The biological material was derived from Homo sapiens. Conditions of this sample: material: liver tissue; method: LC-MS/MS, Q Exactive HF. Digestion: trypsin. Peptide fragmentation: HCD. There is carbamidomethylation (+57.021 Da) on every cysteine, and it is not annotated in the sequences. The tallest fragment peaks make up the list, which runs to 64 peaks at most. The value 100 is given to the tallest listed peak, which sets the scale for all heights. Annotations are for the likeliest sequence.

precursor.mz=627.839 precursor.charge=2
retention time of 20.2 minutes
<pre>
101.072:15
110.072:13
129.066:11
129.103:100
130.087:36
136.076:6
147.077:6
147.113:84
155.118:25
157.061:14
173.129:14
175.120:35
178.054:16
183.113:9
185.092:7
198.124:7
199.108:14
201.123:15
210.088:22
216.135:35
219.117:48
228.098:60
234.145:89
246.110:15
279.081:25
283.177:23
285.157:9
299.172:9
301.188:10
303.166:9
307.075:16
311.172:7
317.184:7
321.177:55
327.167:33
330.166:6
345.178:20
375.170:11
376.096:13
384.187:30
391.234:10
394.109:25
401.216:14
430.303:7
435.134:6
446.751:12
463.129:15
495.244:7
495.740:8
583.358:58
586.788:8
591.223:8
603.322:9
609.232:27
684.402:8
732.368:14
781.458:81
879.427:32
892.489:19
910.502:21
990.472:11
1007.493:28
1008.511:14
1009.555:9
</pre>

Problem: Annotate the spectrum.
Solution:
147.113	y1+ +K
301.188	y3+ +GP
583.358	y6+ +PGK
684.402	y7+ +T
781.458	y8+ +P
391.234	y8++
910.502	y9+ +E
246.110	b2+ +(carb)-TT
345.178	b3+ +V
129.103	y1-H2O+
130.087	y1-NH3+
283.177	y3-H2O+
892.489	y9-H2O+
446.751	y9-H2O++
228.098	b2-H2O+
327.167	b3-H2O+
317.184	a3+
330.166	TVE internal

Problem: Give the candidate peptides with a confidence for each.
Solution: (carb)-TTVEPTPGKGPK
Posterior probability: 99%

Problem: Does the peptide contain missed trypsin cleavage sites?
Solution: 1 in total, after K9.